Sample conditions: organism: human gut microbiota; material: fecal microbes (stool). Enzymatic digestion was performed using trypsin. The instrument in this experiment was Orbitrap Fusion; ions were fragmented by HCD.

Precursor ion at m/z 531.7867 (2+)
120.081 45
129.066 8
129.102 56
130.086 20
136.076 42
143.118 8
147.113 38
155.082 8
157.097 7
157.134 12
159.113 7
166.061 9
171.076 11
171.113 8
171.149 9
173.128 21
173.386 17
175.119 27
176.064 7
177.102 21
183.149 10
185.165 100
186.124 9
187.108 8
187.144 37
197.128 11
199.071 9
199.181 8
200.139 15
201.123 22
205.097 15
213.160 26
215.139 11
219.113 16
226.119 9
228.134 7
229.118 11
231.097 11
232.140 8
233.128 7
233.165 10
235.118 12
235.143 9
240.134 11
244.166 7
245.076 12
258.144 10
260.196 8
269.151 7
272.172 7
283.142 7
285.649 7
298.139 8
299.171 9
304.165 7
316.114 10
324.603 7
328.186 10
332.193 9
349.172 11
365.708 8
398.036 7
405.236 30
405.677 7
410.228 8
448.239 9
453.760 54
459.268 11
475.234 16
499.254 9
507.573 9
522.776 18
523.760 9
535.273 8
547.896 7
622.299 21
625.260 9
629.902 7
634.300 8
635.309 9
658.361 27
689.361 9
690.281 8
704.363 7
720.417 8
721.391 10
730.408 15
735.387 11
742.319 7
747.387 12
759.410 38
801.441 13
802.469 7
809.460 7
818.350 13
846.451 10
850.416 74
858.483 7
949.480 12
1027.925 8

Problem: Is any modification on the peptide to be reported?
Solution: No, none to report.

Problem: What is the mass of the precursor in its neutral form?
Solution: 1061.559 Da, from (m/z − 1.00728) × 2.

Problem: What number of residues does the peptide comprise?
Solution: Peptide length = 10 residues.

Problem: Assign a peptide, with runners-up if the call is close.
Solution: LVDLSSVSDK [0.99]

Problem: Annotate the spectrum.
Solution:
147.113 y1
349.172 y3
448.239 y4
535.273 y5
622.299 y6
735.387 y7
850.416 y8
949.480 y9
213.160 b2
328.186 b3
801.441 b8
129.102 y1-H2O
130.086 y1-NH3
185.165 a2
522.776 parent-H2O²⁺

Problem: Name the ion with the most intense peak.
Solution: The signal at m/z 185.165 is annotated a2: the first 2 residues (LV), charge 1+, minus CO.